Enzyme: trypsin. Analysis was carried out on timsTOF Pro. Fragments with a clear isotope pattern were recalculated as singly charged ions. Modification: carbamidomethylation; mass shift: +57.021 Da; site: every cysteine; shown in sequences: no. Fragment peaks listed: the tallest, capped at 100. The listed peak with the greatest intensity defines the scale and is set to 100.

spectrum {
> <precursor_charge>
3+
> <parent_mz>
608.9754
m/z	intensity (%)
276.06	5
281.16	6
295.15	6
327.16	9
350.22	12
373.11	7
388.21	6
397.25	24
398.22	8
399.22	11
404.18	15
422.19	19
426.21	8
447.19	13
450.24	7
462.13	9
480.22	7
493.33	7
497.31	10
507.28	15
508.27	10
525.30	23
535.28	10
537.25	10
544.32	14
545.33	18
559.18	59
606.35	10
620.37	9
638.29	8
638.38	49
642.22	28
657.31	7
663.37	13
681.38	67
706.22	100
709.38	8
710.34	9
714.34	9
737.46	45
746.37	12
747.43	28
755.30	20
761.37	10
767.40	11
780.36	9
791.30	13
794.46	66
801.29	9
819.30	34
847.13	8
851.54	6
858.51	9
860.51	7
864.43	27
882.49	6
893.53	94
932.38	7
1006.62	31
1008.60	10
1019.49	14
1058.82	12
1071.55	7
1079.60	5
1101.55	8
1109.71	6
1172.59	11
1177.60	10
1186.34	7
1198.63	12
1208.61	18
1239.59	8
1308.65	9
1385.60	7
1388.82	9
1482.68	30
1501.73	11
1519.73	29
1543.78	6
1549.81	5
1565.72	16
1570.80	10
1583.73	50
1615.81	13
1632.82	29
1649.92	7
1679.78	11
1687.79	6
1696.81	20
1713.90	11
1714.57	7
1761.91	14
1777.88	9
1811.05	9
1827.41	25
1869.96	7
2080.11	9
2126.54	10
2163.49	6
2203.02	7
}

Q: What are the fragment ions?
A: 706.22 (b6) | 893.53 (y7) | 681.38 (y5) | 794.46 (y6) | 559.18 (b5) | 819.30 (b7) | 1006.62 (y8) | 642.22 (b6-CH4SO) | 864.43 (y14++) | 397.25 (y3) | 755.30 (b7-CH4SO) | 422.19 (int. HFH) | 1565.72 (b13) | 544.32 (y4) | 447.19 (int. GEM(+15.99)I) | 791.30 (a7) | 350.22 (int. VLH) | 1501.73 (b13-CH4SO) | 535.28 (int. LHFH) | 462.13 (int. CDGE) | 801.29 (b7-H2O) | 398.22 (int. LHF) | 932.38 (b8) | 373.11 (b3) | 1549.81 (y13-H2O)

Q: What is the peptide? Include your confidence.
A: PCDGEM(+15.99)IIVLHFHLK (high, 99%)

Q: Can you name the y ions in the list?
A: y3, y4, y5, y6, y7, y8 and y14.

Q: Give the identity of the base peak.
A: The peak at m/z 706.22 belongs to b6, i.e. the first 6 residues (PCDGEM), charge 1+.